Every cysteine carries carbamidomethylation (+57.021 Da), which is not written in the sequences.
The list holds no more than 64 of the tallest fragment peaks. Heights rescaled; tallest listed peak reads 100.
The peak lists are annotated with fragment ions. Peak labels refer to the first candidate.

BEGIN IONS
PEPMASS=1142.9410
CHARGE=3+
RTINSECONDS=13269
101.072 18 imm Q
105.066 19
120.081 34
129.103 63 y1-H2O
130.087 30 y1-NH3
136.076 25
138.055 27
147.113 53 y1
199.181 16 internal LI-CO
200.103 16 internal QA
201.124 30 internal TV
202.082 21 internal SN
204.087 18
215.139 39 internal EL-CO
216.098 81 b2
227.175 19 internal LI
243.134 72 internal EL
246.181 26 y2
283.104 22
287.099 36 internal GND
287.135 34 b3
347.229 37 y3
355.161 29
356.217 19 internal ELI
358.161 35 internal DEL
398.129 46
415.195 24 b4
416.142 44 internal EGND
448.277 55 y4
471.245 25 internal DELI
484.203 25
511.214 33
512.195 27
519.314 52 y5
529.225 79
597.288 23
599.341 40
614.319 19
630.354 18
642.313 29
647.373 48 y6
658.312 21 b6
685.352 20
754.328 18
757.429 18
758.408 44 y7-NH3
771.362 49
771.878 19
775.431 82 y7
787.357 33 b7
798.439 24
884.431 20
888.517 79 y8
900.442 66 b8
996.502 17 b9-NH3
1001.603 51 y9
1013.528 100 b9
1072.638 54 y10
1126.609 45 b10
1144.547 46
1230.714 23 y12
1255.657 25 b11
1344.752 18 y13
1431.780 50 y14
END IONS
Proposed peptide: SQAQKDELILEGNDIELVSNSAALIQQATTVK (99%)
Elemental formula: C146H248N40O54 | Theoretical neutral mass: 3425.7890 Da | Taxon: Homo sapiens | Measured neutral mass: 3425.801 Da | Stretches of unproven order: S1-Q2, K5-D6, G12-V18, S21-A22

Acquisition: The sample was obtained from Homo sapiens. Sample details: material: peripheral blood mononuclear cells; treatment: inflammatory stimulation plus dexamethasone; extract: cytoplasmic proteins. The data were collected using HCD fragmentation.